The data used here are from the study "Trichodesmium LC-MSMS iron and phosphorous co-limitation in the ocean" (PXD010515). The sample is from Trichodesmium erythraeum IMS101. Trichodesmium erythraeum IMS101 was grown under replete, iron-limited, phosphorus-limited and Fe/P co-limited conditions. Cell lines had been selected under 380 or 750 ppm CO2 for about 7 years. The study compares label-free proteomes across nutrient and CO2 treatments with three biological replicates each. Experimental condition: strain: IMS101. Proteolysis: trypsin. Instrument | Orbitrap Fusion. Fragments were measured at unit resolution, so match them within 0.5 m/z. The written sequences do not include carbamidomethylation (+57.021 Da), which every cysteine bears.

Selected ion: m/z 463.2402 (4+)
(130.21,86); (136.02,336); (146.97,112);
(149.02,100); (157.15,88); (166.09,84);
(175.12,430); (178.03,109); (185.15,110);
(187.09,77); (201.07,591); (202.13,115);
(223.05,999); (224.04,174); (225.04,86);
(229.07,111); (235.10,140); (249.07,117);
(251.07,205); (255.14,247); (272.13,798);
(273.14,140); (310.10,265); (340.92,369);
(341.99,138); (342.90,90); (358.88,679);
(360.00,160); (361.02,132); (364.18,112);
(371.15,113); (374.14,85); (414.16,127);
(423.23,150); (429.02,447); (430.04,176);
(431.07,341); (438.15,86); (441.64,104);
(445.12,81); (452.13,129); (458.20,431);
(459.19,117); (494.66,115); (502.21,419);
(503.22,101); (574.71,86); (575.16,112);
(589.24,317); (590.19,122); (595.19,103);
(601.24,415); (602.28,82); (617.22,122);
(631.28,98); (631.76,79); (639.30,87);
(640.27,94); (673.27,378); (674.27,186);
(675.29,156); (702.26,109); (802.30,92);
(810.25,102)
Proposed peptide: DLQEHKPHYLMSVPR
Estimated confidence: very strong, 99%
Mods: none
Formula: C82H128N24O23S
Share of listed intensity explained: 33%
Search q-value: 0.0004
Protein's organism: Trichodesmium erythraeum
Precursor neutral mass: 1848.932 Da
Order not shown by the fragments: D1-L2, Q3-P7, H8-Y9
Peak labels: 272.13 [y2], 201.07 [a2], 458.20 [y4], 175.12 [y1], 502.21 [y8²⁺], 136.02 [imm(Y)], 589.24 [y5], 255.14 [y2-NH3], 590.19 [y5+i], 459.19 [y4+i], 371.15 [y3], 229.07 [b2], 702.26 [y6], 631.28 [b10²⁺], 574.71 [b9²⁺]